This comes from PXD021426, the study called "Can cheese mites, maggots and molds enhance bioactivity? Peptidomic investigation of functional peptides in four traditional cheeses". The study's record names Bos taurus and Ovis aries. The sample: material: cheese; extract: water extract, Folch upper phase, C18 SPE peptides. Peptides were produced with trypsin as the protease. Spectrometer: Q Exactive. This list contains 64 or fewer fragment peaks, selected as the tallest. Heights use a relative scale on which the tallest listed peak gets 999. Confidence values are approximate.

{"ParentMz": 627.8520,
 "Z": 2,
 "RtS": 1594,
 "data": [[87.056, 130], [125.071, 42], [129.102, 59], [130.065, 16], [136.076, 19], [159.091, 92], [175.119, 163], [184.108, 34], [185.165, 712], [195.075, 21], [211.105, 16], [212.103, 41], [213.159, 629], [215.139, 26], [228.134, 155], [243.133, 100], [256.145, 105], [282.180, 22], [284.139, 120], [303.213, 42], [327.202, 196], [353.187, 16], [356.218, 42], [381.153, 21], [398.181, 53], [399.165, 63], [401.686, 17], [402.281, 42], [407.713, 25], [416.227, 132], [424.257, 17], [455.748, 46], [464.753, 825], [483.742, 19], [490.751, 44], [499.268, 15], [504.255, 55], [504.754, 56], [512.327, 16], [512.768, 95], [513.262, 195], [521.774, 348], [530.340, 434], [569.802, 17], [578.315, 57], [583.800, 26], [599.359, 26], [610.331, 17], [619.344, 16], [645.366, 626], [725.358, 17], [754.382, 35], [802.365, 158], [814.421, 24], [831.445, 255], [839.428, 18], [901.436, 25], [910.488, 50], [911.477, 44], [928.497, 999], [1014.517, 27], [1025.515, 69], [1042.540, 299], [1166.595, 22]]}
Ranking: {"VLNPWDQVKR": "high"}
Modifications: none
Molecular formula: C57H91N17O15
Error: +1.1 ppm
Share of listed intensity explained: 89%
Bonds covered: 9 of 9
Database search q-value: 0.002
Observed mass: 1253.689 Da
Peptide ends: one end was not made by the enzyme
Peak annotations:
m/z 928.497: y7
m/z 464.753: y7 2+
m/z 185.165: a2
m/z 213.159: b2
m/z 645.366: y5
m/z 530.340: y4
m/z 521.774: y8 2+
m/z 1042.540: y8
m/z 831.445: y6
m/z 327.202: b3
m/z 513.262: y8-NH3 2+
m/z 175.119: y1
m/z 228.134: LN internal
m/z 416.227: y6 2+
m/z 87.056: imm N
m/z 284.139: PW internal
m/z 256.145: PW-CO internal
m/z 512.768: y8-H2O 2+
m/z 159.091: imm W
m/z 1025.515: y8-NH3
m/z 399.165: PWD internal
m/z 578.315: y9 2+
m/z 398.181: NPW internal
m/z 910.488: y7-H2O
m/z 455.748: y7-H2O 2+
m/z 911.477: y7-NH3
m/z 402.281: y3
m/z 303.213: y2
m/z 212.103: NP internal
m/z 754.382: PWDQVK internal
m/z 184.108: NP-CO internal
m/z 407.713: y6-NH3 2+
m/z 814.421: y6-NH3
m/z 424.257: b4
m/z 569.802: y9-NH3 2+
m/z 725.358: b6
m/z 610.331: b5
m/z 512.327: y4-H2O